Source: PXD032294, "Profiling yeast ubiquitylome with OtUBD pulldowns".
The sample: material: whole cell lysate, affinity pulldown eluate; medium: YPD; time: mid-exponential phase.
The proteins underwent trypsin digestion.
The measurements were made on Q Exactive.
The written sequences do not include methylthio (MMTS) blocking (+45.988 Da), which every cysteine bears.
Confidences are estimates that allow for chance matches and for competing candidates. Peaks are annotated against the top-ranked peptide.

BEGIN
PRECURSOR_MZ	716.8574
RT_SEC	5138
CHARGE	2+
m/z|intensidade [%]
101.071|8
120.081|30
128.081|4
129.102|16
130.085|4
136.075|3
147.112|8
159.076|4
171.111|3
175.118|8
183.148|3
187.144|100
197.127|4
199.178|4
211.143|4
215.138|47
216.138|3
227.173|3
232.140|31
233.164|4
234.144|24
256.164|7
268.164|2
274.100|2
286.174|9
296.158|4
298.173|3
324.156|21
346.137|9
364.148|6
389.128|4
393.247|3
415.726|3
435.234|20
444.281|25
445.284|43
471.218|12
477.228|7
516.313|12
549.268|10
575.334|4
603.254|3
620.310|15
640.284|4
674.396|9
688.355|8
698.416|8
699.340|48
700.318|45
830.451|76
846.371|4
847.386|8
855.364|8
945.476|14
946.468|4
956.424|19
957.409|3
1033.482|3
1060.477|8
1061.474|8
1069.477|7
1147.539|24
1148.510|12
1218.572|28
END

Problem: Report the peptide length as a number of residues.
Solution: Number of residues: 13.

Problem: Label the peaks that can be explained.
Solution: y1 +R at 175.12, y3 +PY at 435.23, y4 +N at 549.27, y5 +A at 620.31, y7 +PI at 830.45, y7++ at 415.73, y8 +D at 945.48, y10 +SD at 1147.54, y11 +A at 1218.57, b2 +TL at 215.14, b3 +A at 286.17, b6 +SDD at 603.25, b7 +P at 700.32, b2-H2O at 197.13, b3-H2O at 268.16, a2 at 187.14, AS internal at 159.08, PI-CO internal at 183.15, PI internal at 211.14, ASD internal at 274.10, ASDD internal at 389.13, Imm-Y at 136.08

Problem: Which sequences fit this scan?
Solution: TLASDDPIANPYR, 99%

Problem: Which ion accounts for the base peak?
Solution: The annotation at m/z 187.144 is a2, which stands for the first 2 residues (TL), charge 1+, minus CO.

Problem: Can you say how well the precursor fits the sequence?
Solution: m/z calculated: 716.8570. Resulting error: +0.6 ppm.